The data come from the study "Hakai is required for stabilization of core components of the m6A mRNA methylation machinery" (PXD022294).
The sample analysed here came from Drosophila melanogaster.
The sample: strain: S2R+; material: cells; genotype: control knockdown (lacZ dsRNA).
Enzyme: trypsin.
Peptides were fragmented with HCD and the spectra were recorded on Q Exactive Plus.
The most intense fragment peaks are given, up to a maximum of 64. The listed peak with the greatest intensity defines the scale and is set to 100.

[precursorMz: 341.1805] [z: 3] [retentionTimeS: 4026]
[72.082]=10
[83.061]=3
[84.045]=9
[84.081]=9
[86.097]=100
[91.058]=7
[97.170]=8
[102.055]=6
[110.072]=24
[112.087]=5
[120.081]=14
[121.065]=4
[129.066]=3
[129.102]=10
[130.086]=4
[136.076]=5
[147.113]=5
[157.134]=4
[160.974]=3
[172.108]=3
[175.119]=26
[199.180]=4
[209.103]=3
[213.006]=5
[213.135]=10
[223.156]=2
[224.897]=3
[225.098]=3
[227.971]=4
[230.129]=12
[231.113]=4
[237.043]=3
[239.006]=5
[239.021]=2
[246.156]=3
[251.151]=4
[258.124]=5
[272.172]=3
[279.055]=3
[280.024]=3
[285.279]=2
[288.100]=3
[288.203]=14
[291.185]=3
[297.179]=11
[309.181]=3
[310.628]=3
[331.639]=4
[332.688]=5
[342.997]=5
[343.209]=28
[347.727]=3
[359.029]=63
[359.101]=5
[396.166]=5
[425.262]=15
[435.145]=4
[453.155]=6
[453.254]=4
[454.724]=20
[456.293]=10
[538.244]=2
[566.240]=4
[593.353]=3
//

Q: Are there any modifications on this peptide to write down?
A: Yes (N-ethylmaleimide on C2).

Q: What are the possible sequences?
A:
#1 LC(nem)SHLPAR (99%)

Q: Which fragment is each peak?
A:
mz,ion
86.097,immonium L/I
110.072,immonium H
112.087,immonium R-NH3
172.108,y3 2+
175.119,y1
223.156,int(HL-CO)
225.098,int(SH)
246.156,y2
251.151,int(HL)
297.179,y5 2+
343.209,y3
435.145,int(C(nem)SH-H2O)
453.155,int(C(nem)SH)
454.724,y7 2+
456.293,y4
538.244,a4
566.240,b4
593.353,y5

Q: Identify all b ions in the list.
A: b4.

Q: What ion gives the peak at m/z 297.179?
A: m/z 297.179 represents y5 2+, namely the last 5 residues (HLPAR), charge 2+.